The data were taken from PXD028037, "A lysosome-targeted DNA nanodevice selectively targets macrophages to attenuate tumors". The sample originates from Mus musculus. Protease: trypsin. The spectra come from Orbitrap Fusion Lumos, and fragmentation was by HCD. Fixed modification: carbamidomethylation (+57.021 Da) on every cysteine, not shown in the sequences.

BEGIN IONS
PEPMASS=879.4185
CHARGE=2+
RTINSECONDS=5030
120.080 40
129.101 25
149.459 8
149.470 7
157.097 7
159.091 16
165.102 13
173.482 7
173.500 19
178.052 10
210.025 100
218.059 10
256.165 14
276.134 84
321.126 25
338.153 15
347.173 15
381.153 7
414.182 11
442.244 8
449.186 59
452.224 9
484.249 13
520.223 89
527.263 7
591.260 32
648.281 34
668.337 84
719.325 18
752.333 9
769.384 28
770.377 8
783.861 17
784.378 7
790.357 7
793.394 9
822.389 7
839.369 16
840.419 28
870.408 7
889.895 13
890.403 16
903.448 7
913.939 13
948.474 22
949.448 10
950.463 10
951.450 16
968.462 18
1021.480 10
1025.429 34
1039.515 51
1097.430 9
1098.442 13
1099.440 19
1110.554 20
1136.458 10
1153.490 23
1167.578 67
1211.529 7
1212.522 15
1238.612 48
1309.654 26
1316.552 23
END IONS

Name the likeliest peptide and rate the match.
(+42.01)-MFQAAGAAQATPSHEAK - confident

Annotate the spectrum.
imm(F) at 120.080; y1-H2O at 129.101; int(FQ) at 276.134; b2 at 321.126; int(FQA) at 347.173; b3 at 449.186; y4 at 484.249; b4 at 520.223; b5 at 591.260; b6 at 648.281; y6 at 668.337; b7 at 719.325; y7 at 769.384; y16-NH3(2+) at 784.378; b8 at 790.357; y8 at 840.419; p-H2O(2+) at 870.408; y9-H2O at 950.463; y9-NH3 at 951.450; y10 at 1039.515; y11 at 1110.554; y12 at 1167.578; y13 at 1238.612; y14 at 1309.654

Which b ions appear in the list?
b2, b3, b4, b5, b6, b7 and b8.

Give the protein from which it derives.
LIM domain-containing protein 2 (Limd2, Q8BGB5), residues 1 to 17.

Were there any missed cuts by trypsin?
Missed cleavages: none.

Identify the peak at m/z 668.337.
m/z 668.337 is labelled y6, which refers to the last 6 residues (PSHEAK), charge 1+.